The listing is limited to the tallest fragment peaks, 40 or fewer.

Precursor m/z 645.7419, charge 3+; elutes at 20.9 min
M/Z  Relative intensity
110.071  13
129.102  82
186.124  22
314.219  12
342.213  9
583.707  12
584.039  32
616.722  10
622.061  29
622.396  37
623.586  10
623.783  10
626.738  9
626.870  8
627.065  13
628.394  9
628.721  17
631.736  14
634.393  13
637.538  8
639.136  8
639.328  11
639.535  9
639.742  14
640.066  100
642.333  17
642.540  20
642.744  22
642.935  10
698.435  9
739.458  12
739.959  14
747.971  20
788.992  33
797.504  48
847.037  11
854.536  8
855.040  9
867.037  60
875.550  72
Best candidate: GKGVVVVIKRRSGQRKPA, probable, 90%
Modifications: none
Mass error: +1.3 ppm
Explained intensity: 58%
Backbone bonds with an ion: 6 of 17
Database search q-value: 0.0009
Protein match: Large ribosomal subunit protein eL28 (RPL28, P46779)
Location: 57-74
Peaks accounted for: {"698.435": "y12^2", "747.971": "y13^2 +V", "797.504": "y14^2 +V", "847.037": "y15^2 +V", "875.550": "y16^2 +G", "584.039": "y16^3", "626.738": "y17^3 +K", "186.124": "b2 +GK", "342.213": "b4 +GV", "739.458": "y13-NH3^2", "788.992": "y14-NH3^2", "867.037": "y16-NH3^2", "622.396": "b7-NH3", "314.219": "a4", "639.742": "precursor-H2O^3", "640.066": "precursor-NH3^3", "739.959": "y13-NH3^2+i"}

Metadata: Source species: Homo sapiens. Recorded for this sample: material: brain tumor tissue; clinical group: medulloblastoma; extract: HLA class II immunoprecipitation (Tü39 and L243). There was no protease digestion in this experiment. Fragmentation was carried out by HCD, with Orbitrap Fusion Lumos as the instrument.